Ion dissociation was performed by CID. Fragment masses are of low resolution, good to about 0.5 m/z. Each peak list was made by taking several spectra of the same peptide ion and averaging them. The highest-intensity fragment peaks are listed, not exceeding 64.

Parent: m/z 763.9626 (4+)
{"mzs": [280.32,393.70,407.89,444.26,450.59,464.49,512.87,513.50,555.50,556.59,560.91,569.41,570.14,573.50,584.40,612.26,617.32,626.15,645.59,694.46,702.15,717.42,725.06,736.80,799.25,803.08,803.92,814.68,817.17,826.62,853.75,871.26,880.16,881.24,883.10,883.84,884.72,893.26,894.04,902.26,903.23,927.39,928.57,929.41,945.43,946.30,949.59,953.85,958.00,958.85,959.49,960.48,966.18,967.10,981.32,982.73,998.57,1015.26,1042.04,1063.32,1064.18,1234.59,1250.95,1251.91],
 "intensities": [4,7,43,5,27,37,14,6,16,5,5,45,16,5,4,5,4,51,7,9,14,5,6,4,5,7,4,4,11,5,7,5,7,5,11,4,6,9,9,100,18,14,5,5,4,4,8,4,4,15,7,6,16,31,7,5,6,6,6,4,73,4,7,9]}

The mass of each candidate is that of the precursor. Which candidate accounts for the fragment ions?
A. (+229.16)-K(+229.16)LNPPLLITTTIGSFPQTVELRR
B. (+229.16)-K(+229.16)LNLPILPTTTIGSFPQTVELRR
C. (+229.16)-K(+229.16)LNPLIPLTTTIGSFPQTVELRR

B, that is, (+229.16)-K(+229.16)LNLPILPTTTIGSFPQTVELRR. b and y ions matched to peaks: 16 for A, 22 for B and 17 for C.

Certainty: 0.99
Ion assignments: b3++ (407.89); y3 (444.26); b4++ (464.49); b5++ (512.87); b6++ or y15+++ (569.41); b7++ (626.15); y11++ (645.59); y12++ (702.15); b9++ (725.06); y14++ (803.08); b3 (814.68); b11-H2O++ or y22-H2O+++ (817.17); y15++ (853.75); y16-H2O++ (893.26); y16++ (902.26); b4 (927.39); b4 isotope (928.57); y17++ (958.85); y8 (998.57); y18++ (1015.26); b7 (1250.95)